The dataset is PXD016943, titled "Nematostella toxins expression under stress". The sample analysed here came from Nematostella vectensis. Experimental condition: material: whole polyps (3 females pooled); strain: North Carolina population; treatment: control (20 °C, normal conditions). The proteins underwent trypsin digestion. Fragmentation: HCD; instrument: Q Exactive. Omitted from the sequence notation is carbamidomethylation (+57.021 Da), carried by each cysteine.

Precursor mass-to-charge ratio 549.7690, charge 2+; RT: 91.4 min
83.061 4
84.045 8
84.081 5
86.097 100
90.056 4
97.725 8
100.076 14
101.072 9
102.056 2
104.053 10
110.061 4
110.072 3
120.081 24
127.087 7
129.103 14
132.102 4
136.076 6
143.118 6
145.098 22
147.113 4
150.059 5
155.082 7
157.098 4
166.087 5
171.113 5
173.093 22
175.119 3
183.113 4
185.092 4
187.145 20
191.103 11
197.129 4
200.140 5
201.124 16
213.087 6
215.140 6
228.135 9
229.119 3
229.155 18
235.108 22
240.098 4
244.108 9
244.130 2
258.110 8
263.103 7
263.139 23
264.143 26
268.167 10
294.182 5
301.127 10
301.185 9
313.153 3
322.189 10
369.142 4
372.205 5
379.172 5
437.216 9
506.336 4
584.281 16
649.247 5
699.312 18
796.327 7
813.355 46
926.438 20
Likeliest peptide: ATLNDFDRF - confident
Elemental formula: C49H71N13O16
Explained intensity: 56%
Bonds covered: 7 of 8
Protein match: Large ribosomal subunit protein eL14 (NEMVEDRAFT_v1g244001, A7SAM6)
Taxon: Nematostella vectensis
Order not fixed by the main ion series: A1-T2
Interpreted peaks:
83.061 4 none
84.045 8 none
84.081 5 none
86.097 100 immonium L/I
90.056 4 none
97.725 8 none
100.076 14 none
101.072 9 none
102.056 2 none
104.053 10 none
110.061 4 none
110.072 3 none
120.081 24 immonium F
127.087 7 none
129.103 14 none
132.102 4 none
136.076 6 none
143.118 6 none
145.098 22 a2
147.113 4 none
150.059 5 none
155.082 7 b2-H2O
157.098 4 none
166.087 5 y1
171.113 5 none
173.093 22 b2
175.119 3 none
183.113 4 none
185.092 4 none
187.145 20 int(TL-CO)
191.103 11 none
197.129 4 int(TL-H2O)
200.140 5 int(LN-CO)
201.124 16 none
213.087 6 none
215.140 6 int(TL)
228.135 9 int(LN)
229.119 3 none
229.155 18 none
235.108 22 int(DF-CO)
240.098 4 none
244.108 9 none
244.130 2 none
258.110 8 none
263.103 7 int(DF)
263.139 23 none
264.143 26 none
268.167 10 b3-H2O
294.182 5 none
301.127 10 none
301.185 9 none
313.153 3 none
322.189 10 y2
369.142 4 none
372.205 5 none
379.172 5 none
437.216 9 y3
506.336 4 none
584.281 16 y4
649.247 5 none
699.312 18 y5
796.327 7 y6-NH3
813.355 46 y6
926.438 20 y7